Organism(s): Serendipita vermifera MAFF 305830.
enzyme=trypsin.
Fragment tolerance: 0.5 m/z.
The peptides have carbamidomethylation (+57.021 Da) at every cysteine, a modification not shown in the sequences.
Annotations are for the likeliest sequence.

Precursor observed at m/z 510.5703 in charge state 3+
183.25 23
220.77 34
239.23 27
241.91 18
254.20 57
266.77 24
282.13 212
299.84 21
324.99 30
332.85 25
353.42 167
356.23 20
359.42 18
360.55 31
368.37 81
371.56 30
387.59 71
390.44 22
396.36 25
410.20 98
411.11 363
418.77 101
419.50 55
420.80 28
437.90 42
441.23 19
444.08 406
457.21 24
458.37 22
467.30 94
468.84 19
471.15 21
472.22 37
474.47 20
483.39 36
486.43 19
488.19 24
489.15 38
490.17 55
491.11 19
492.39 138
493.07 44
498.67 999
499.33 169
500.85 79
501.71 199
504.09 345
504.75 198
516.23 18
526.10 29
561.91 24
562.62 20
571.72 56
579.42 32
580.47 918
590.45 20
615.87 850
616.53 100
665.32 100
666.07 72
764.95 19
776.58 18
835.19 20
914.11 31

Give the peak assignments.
[(368.37, "y7²⁺"), (418.77, "y8²⁺"), (498.67, "y9²⁺"), (580.47, "y10²⁺"), (615.87, "y11²⁺"), (411.11, "y11³⁺"), (665.32, "y12²⁺"), (444.08, "y12³⁺"), (282.13, "b3-H2O"), (504.75, "parent-H2O³⁺")]

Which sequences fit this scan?
EAVAYCTHGTHGAR
Certainty: 0.99

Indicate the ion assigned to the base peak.
What appears at m/z 498.67 is y9²⁺, namely the last 9 residues (CTHGTHGAR), charge 2+.

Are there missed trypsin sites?
No missed cleavages.

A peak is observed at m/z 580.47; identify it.
m/z 580.47 is identified as y10²⁺, representing the last 10 residues (YCTHGTHGAR), charge 2+.

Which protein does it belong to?
Carbohydrate-binding module family 13 protein (M408DRAFT_26567, A0A0C2WEV1), residues 219 to 232.